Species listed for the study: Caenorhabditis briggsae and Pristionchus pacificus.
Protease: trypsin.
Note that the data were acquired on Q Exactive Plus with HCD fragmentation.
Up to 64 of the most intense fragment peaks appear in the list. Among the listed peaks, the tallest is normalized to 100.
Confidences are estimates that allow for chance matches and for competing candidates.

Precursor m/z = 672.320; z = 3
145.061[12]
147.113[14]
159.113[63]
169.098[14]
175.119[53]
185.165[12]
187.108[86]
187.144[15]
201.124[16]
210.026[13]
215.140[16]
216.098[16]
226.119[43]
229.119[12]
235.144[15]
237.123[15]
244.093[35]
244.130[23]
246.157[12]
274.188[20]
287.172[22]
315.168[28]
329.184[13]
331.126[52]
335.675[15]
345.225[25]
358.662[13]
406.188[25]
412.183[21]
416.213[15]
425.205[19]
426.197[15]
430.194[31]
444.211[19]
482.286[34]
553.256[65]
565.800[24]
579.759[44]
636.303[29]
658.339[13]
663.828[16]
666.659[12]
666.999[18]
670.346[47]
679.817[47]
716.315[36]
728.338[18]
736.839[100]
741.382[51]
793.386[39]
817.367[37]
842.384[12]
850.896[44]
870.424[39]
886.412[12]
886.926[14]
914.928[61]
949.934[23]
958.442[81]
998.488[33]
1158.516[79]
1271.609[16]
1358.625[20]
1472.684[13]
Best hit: VSGADINSIC[Carbamidomethyl]QEAGMHAVR, 0.99
Share of listed intensity explained: 75%
Backbone bonds with an ion: 17 of 18
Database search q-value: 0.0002
Protein's organism: Pristionchus pacificus
Observed mass: 2013.938 Da
Order taken from the database: G14-M15
Labelled peaks: 736.839 y13^2 | 187.108 b2 | 958.442 y18^2 | 1158.516 y10 | 159.113 a2 | 914.928 y17^2 | 175.119 y1 | 331.126 int SGAD | 741.382 y7 | 670.346 y6 | 679.817 y12^2 | 579.759 y10^2 | 850.896 y15^2 | 226.119 b3-H2O | 793.386 y14^2 | 870.424 y8 | 244.093 int GAD | 482.286 y4 | 998.488 y9 | 430.194 b5 | 636.303 y11^2 | 315.168 b4 | 345.225 y3 | 244.130 b3 | 949.934 y18-NH3^2 | 287.172 a4 | 412.183 b5-H2O | 274.188 y2 | 1358.625 y12 | 1271.609 y11 | 216.098 int SGA | 201.124 int SI | 335.675 y6^2 | 169.098 b2-H2O | 1472.684 y13 | 886.412 y16^2 | 145.061 int SG | 229.119 int DI | 842.384 y15-NH3^2